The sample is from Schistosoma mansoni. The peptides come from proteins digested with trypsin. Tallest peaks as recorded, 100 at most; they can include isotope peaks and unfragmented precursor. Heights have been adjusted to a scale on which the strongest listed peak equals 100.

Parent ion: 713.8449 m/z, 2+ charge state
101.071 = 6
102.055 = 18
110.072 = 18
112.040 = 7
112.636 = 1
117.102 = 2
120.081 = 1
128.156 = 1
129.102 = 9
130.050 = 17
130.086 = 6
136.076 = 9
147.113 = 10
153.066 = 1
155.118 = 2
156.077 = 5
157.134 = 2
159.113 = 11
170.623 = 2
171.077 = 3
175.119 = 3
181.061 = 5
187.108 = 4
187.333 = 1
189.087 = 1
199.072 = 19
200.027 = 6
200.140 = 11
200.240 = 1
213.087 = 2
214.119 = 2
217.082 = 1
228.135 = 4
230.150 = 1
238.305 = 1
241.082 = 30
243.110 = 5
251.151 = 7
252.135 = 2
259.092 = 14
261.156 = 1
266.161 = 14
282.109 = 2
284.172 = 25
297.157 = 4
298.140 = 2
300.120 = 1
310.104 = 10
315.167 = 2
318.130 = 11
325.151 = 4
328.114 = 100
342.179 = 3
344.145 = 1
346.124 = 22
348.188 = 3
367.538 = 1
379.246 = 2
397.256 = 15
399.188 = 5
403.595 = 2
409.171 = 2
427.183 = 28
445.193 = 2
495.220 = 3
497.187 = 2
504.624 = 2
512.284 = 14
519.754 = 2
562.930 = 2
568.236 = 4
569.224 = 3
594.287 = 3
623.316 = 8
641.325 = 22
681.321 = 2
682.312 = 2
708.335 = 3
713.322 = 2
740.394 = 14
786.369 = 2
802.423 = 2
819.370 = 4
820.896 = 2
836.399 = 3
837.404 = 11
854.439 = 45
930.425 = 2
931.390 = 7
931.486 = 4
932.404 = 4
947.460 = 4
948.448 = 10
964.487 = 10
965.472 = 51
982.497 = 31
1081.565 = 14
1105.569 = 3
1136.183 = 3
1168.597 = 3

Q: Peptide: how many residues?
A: Number of residues: 12.

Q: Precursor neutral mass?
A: Evaluating 2 × (m/z − 1.00728) gives 1425.675 Da.

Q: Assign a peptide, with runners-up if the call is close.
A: [+42.0106]-SESVQNVEDLHK, probability 0.99

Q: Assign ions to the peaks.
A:
m/z 328.11: b(3)-H2O
m/z 965.47: y(8)-NH3
m/z 854.44: y(7)
m/z 982.50: y(8)
m/z 241.08: b(2)-H2O
m/z 427.18: b(4)-H2O
m/z 284.17: y(2)
m/z 346.12: b(3)
m/z 641.33: y(5)
m/z 199.07: internal-ES-H2O
m/z 102.06: a(1)
m/z 110.07: imm H
m/z 130.05: b(1)
m/z 397.26: y(3)
m/z 740.39: y(6)
m/z 259.09: b(2)
m/z 512.28: y(4)
m/z 1081.57: y(9)
m/z 266.16: y(2)-H2O
m/z 200.14: internal-VQ-CO
m/z 318.13: a(3)
m/z 837.40: y(7)-NH3
m/z 159.11: internal-SV-CO
m/z 964.49: y(8)-H2O
m/z 147.11: y(1)
m/z 129.10: y(1)-H2O
m/z 623.32: y(5)-H2O
m/z 251.15: internal-LH
m/z 101.07: imm Q
m/z 130.09: y(1)-NH3
m/z 243.11: internal-QN
m/z 228.14: internal-VQ
m/z 297.16: internal-SVQ-H2O
m/z 187.11: internal-SV
m/z 1168.60: y(10)
m/z 495.22: internal-EDLH
m/z 342.18: internal-VQN
m/z 445.19: b(4)
m/z 786.37: b(7)
m/z 379.25: y(3)-H2O
m/z 214.12: internal-NV
m/z 315.17: internal-SVQ
m/z 217.08: internal-ES
m/z 344.15: internal-VED
m/z 189.09: internal-ES-CO

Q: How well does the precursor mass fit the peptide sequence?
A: The theoretical m/z is 713.8441, which gives an error of +1.2 ppm.